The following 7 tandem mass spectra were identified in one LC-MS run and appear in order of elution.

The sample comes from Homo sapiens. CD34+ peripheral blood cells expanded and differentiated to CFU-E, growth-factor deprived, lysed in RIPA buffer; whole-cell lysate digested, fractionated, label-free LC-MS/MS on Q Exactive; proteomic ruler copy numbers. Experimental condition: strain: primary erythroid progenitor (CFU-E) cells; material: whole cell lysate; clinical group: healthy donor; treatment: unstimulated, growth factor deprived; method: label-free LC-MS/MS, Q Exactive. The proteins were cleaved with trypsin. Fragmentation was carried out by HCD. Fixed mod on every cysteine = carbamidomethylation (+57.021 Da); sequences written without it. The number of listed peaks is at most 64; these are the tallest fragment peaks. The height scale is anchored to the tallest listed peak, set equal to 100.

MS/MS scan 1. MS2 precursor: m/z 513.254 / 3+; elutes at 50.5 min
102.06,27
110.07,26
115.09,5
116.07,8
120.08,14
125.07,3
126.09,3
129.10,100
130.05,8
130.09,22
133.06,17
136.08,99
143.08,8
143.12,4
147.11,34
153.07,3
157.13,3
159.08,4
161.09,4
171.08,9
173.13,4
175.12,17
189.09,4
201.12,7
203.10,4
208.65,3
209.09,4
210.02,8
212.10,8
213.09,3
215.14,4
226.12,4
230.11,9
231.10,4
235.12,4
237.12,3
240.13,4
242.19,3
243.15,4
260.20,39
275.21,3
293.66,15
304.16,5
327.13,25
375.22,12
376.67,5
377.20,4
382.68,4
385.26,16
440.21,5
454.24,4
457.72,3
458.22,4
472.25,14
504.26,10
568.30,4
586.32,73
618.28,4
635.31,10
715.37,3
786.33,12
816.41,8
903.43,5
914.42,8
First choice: NKQTYSTEPNN[+0.9840]LK (confidence 0.98)
Mods: deamidation on N11
Formula: C65H104N18O25
Bond coverage: 9 of 12
Neutral mass: 1536.740 Da
What each peak is: 129.10 (y_1-H2O), 136.08 (Imm-Y), 586.32 (y_5), 260.20 (y_2), 147.11 (y_1), 102.06 (Imm-E), 327.13 (PNN[+0.9840] internal), 130.09 (y_1-NH3), 293.66 (y_5(2+)), 472.25 (b_4), 375.22 (y_3), 635.31 (b_5), 230.11 (QT internal), 171.08 (ST-H2O internal), 816.41 (y_7), 212.10 (PN internal), 440.21 (PNN[+0.9840]L internal), 903.43 (y_8), 161.09 (ST-CO internal), 231.10 (TE internal), 203.10 (TE-CO internal), 243.15 (b_2), 226.12 (b_2-NH3), 454.24 (b_4-H2O), 618.28 (b_5-NH3), 189.09 (ST internal), 213.09 (TE-H2O internal), 715.37 (y_6), 242.19 (y_2-H2O)

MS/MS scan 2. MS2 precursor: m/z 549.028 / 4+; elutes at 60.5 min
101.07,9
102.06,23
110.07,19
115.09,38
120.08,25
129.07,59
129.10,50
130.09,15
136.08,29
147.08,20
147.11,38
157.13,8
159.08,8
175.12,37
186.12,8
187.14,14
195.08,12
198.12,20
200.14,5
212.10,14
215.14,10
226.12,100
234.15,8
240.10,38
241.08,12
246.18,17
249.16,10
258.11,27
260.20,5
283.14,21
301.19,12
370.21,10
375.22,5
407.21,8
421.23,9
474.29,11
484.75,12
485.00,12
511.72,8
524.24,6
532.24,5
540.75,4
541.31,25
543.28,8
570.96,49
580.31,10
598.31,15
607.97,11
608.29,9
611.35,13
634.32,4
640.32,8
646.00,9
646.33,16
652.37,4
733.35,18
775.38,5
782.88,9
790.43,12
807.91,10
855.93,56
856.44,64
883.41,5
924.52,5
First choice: EQPQPSGKQESGSEIHVEVK (confidence 0.90)
Mods: none
Formula: C92H149N27O35
Bond coverage: 7 of 19
Neutral mass: 2192.083 Da
What each peak is: 856.44 (y_16(2+) isotope), 855.93 (y_16(2+)), 129.10 (y_1-H2O), 570.96 (y_16(3+)), 147.11 (y_1), 240.10 (b_2-H2O), 258.11 (b_2), 102.06 (a_1), 110.07 (Imm-H), 246.18 (y_2), 646.33 (y_18(3+) isotope), 130.09 (y_1-NH3), 611.35 (y_5), 484.75 (y_18(4+)), 241.08 (b_2-NH3), 485.00 (y_18(4+) isotope), 474.29 (y_4), 370.21 (PSGK internal), 646.00 (y_18(3+)), 101.07 (Imm-Q), 375.22 (y_3)

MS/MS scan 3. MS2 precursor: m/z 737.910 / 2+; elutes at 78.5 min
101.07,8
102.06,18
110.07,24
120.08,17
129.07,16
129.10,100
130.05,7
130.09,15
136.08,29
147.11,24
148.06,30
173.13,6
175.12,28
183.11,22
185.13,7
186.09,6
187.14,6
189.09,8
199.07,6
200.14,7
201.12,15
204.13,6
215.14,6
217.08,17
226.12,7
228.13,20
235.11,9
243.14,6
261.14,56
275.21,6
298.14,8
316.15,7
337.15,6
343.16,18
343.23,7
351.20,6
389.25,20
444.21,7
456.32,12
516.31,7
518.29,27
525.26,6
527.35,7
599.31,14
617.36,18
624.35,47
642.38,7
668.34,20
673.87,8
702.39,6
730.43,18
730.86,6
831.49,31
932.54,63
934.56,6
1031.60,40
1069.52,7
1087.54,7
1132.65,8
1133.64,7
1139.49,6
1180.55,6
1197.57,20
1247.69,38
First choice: AGVN[+0.9840]TVTTLVENKK (confidence 0.99)
Mods: deamidation on N4
Formula: C63H111N17O23
Bond coverage: 13 of 13
Neutral mass: 1473.805 Da
What each peak is: 129.10 (y_1-H2O), 932.54 (y_8), 624.35 (y_11(2+)), 1031.60 (y_9), 1247.69 (y_11), 831.49 (y_7), 518.29 (y_4), 147.11 (y_1), 183.11 (TV-H2O internal), 228.13 (b_3), 389.25 (y_3), 102.06 (Imm-E), 617.36 (y_5), 730.43 (y_6), 343.16 (b_4), 217.08 (N[+0.9840]T internal), 129.07 (b_2), 201.12 (TV internal), 130.09 (y_1-NH3), 101.07 (a_2), 189.09 (N[+0.9840]T-CO internal), 1132.65 (y_10), 298.14 (VN[+0.9840]T-H2O internal), 673.87 (y_12(2+)), 316.15 (VN[+0.9840]T internal), 516.31 (y_9(2+)), 444.21 (b_5), 200.14 (a_3), 187.14 (TL-CO internal), 215.14 (TL internal), 275.21 (y_2), 525.26 (b_6-H2O), 702.39 (y_13(2+)), 173.13 (TV-CO internal), 199.07 (N[+0.9840]T-H2O internal)

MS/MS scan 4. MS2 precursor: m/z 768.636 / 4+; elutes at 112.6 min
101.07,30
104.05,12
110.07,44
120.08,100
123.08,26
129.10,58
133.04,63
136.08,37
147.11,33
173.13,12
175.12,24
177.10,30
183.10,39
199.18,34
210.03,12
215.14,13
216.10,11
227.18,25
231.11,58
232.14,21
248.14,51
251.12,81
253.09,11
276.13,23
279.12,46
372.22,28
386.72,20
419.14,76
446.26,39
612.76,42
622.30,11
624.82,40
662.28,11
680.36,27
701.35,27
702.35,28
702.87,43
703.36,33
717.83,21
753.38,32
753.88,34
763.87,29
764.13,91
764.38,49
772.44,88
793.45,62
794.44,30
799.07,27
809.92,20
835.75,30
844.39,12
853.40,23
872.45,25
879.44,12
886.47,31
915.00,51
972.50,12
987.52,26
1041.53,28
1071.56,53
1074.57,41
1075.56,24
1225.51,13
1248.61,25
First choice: QFCLQNAQHDPLLTGVSSSTNPFRPQK selected as M+1 (confidence 0.85)
Mods: only the fixed ones
Formula: C133H208N40O42S
Bond coverage: 13 of 26
Neutral mass: 3070.515 Da (M+1 peak)
What each peak is: 120.08 (Imm-F), 764.13 (precursor-NH3(4+)), 772.44 (y_6), 419.14 (b_3-NH3), 133.04 (Imm-C(cam)), 129.10 (y_1-H2O), 248.14 (a_2), 915.00 (y_17(2+)), 764.38 (precursor-NH3(4+) isotope), 110.07 (Imm-H), 702.87 (y_13(2+)), 612.76 (b_10-H2O(2+)), 1074.57 (y_9), 624.82 (y_11(2+)), 753.88 (y_14(2+) isotope), 199.18 (LL-CO internal), 147.11 (y_1), 753.38 (y_14(2+)), 886.47 (y_7), 101.07 (a_1), 763.87 (precursor-H2O(4+)), 372.22 (y_3), 987.52 (y_8), 227.18 (LL internal), 1248.61 (y_11), 853.40 (b_15-H2O(2+)), 276.13 (b_2), 717.83 (b_12-H2O(2+)), 809.92 (y_15(2+)), 386.72 (y_6(2+)), 1225.51 (b_10-NH3), 215.14 (LT internal), 972.50 (y_18(2+)), 844.39 (b_7-H2O), 216.10 (TN internal), 253.09 (HD internal)

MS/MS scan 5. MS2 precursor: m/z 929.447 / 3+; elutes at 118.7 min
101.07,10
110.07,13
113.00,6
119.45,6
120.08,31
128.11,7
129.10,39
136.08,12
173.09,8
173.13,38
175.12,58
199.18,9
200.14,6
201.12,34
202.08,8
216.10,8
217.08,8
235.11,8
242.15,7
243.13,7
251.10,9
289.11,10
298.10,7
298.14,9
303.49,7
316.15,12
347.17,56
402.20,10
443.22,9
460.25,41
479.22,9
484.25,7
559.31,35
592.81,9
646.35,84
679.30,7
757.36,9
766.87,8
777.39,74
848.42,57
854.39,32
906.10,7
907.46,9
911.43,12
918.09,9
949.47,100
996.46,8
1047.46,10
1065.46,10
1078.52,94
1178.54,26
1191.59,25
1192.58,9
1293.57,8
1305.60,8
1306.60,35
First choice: VTDYAEEKEIQSSNLETAMSVIGDR selected as M+1 (confidence 0.90)
Mods: none
Formula: C116H189N31O46S
Bond coverage: 17 of 24
Neutral mass: 2785.319 Da (M+1 peak)
What each peak is: 949.47 (y_9), 1078.52 (y_10), 646.35 (y_6), 777.39 (y_7), 175.12 (y_1), 848.42 (y_8), 347.17 (y_3), 460.25 (y_4), 173.13 (a_2), 1306.60 (b_11), 559.31 (y_5), 201.12 (b_2), 854.39 (b_15(2+)), 1178.54 (b_10), 1191.59 (y_11), 136.08 (Imm-Y), 316.15 (b_3), 289.11 (SSN internal), 1065.46 (b_9), 402.20 (SSNL internal), 101.07 (Imm-Q), 1047.46 (b_9-H2O), 479.22 (b_4), 443.22 (y_4-NH3), 298.14 (b_3-H2O), 996.46 (b_18-NH3(2+)), 217.08 (TD internal), 173.09 (TA internal), 235.11 (YA internal), 216.10 (QS internal), 202.08 (SN internal), 242.15 (IQ internal), 243.13 (EI internal), 679.30 (b_6)

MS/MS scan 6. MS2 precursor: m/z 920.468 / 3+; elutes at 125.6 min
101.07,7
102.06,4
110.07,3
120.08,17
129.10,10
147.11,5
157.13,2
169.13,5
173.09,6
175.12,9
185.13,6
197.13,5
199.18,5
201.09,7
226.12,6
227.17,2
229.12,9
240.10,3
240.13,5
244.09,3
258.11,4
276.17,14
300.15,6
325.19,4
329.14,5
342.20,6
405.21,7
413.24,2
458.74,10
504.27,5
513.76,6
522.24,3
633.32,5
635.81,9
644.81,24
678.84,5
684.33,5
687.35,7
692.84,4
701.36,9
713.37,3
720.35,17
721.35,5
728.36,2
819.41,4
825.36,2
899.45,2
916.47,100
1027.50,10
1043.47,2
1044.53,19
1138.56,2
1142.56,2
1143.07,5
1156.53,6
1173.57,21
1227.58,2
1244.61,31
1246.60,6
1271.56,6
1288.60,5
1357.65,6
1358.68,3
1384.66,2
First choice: QKEVNENFAIDLIAEQPVSEVETR selected as M+1 (confidence 0.90)
Mods: none
Formula: C119H192N32O43
Bond coverage: 14 of 23
Neutral mass: 2758.382 Da (M+1 peak)
What each peak is: 916.47 (y_8), 1244.61 (y_11), 644.81 (b_11(2+)), 1173.57 (b_10), 1044.53 (y_9), 120.08 (b_2-H2O(2+)), 720.35 (y_6), 276.17 (y_2), 1027.50 (y_9-NH3), 458.74 (y_8(2+)), 635.81 (b_11-H2O(2+)), 701.36 (b_12(2+)), 175.12 (y_1), 229.12 (EV internal), 201.09 (AE internal), 101.07 (a_1), 405.21 (y_3), 300.15 (AID internal), 342.20 (IDL internal), 226.12 (QP internal), 173.09 (AE-CO internal), 1156.53 (y_10-NH3), 513.76 (y_9-H2O(2+)), 185.13 (AI internal), 504.27 (y_4), 199.18 (LI-CO internal), 633.32 (y_5), 240.13 (b_2-NH3), 329.14 (AEQ internal), 169.13 (PV-CO internal), 197.13 (PV internal), 1288.60 (b_11), 819.41 (y_7), 258.11 (EQ internal), 102.06 (Imm-E), 692.84 (b_12-NH3(2+)), 325.19 (QPV internal), 244.09 (NE internal), 240.10 (EQ-H2O internal), 522.24 (b_9-NH3(2+)), 825.36 (b_7-NH3), 1043.47 (b_9-NH3), 1227.58 (y_11-NH3), 227.17 (LI internal), 157.13 (AI-CO internal), 728.36 (b_6), 413.24 (AIDL internal), 1384.66 (b_12-NH3), 899.45 (y_8-NH3)

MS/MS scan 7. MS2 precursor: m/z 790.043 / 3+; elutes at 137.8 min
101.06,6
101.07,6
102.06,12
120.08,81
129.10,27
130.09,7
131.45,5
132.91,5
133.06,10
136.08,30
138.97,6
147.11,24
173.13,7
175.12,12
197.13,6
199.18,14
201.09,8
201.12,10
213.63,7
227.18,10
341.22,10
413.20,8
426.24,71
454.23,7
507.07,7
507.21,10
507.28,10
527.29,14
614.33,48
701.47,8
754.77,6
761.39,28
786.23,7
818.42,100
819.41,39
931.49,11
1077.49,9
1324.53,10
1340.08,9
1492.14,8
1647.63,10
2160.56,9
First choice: SSPSLDQM[+15.9949]FDAEILGFSTPPGR (confidence 0.90)
Mods: oxidation on M8
Formula: C103H158N26O36S
Bond coverage: 8 of 21
Neutral mass: 2367.107 Da
What each peak is: 818.42 (y_8), 120.08 (Imm-F), 426.24 (y_4), 614.33 (y_6), 761.39 (y_7), 527.29 (y_5), 199.18 (IL-CO internal), 175.12 (y_1), 102.06 (Imm-E), 931.49 (y_9), 1324.53 (b_12), 201.12 (SL internal), 227.18 (IL internal), 201.09 (AE internal), 413.20 (PSLD internal), 173.13 (SL-CO internal), 213.63 (y_4(2+)), 454.23 (b_5-H2O), 101.07 (Imm-Q)